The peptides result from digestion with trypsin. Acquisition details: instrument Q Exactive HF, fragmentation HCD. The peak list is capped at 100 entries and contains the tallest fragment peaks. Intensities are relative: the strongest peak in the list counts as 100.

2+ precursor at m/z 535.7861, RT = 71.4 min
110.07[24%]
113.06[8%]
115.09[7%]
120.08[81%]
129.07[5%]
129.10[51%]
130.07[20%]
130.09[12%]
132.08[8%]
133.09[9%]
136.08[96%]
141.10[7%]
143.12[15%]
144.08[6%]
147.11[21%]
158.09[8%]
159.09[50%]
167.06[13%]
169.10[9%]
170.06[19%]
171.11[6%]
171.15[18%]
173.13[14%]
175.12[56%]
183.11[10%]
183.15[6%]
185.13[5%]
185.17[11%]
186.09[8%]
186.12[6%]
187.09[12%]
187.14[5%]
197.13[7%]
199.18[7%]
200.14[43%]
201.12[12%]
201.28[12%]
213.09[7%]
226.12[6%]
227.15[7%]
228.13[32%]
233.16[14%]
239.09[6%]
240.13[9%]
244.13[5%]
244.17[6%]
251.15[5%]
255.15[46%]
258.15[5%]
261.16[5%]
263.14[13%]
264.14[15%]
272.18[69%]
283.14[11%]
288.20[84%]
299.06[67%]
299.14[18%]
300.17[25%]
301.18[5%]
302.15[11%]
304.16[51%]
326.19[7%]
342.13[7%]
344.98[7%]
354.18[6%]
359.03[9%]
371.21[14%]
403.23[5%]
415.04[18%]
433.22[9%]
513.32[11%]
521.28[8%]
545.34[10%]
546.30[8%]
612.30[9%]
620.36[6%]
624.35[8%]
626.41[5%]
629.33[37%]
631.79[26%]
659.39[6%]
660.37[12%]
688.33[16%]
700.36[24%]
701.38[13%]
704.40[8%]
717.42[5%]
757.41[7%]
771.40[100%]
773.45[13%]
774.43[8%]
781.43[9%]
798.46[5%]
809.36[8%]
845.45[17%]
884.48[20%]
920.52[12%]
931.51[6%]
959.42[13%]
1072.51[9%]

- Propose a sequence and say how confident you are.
  1. WLAAPEDIR	0.99

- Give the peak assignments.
  158.09 = y1-NH3; 159.09 = Imm-W; 175.12 = y1; 240.13 = internal-AAP; 272.18 = a2; 288.20 = y2; 300.17 = b2; 342.13 = internal-PED; 371.21 = b3; 403.23 = y3; 521.28 = b5-H2O; 612.30 = y5-NH3; 629.33 = y5; 700.36 = y6; 771.40 = y7; 884.48 = y8
Likely also present: YYGGNQFIDKIER (3+, m/z 534.94): 304.16 = y2; 545.34 = y4; 660.37 = y5; 773.45 = y6; 920.52 = y7